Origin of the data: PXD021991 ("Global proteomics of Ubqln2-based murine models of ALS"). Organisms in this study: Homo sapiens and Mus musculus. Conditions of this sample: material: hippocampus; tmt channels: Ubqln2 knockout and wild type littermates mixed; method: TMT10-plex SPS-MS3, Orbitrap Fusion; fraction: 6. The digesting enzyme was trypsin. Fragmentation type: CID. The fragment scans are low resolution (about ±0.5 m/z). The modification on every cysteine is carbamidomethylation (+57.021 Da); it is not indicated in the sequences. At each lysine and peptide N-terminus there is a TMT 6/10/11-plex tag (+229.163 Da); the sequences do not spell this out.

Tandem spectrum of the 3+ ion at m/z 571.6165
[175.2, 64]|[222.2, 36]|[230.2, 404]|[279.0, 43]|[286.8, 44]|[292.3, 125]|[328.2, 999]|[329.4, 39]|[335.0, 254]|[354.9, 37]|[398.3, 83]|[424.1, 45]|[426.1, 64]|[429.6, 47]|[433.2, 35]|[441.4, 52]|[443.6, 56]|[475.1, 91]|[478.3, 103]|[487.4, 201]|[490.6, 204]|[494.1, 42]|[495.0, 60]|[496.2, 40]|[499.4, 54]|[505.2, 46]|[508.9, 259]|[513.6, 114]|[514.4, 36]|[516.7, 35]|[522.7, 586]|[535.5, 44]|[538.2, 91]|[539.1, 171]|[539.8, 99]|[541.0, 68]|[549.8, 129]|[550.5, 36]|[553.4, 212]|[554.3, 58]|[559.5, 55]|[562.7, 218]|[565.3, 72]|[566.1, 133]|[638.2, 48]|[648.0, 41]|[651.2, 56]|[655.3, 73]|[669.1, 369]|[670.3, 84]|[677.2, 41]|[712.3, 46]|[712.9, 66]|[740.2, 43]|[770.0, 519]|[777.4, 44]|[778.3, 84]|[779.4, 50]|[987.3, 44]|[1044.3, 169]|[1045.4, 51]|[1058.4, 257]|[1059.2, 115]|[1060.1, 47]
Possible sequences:
  RGPDACSAPPGGADR, probability 0.99
Modified residues: only the fixed ones; Elemental formula: C66[13C]4H114N23[15N]O24S; Protein match: Alpha-2A adrenergic receptor (Adra2a, Q01338); Residues: 249-263; Measured neutral mass: 1711.828 Da; Order not fixed by the main ion series: R1-G2, P3-D4, G11-A13
Peak assignments:
- 175.2: y1
- 222.2: b2²⁺
- 328.2: b4²⁺
- 335.0: y7²⁺
- 426.1: b2-NH3
- 443.6: b6²⁺
- 475.1: y5
- 478.3: b7-H2O²⁺
- 487.4: b7²⁺
- 494.1: y10²⁺
- 513.6: b8-H2O²⁺
- 522.7: b8²⁺
- 562.7: b9-NH3²⁺ or b9-H2O²⁺
- 638.2: b4-NH3
- 655.3: b4
- 669.1: y7
- 670.3: y7+i
- 712.3: b13²⁺
- 740.2: y8
- 770.0: b14²⁺
- 987.3: y10
- 1044.3: b8
- 1045.4: b8+i
- 1058.4: y11
- 1059.2: y11+i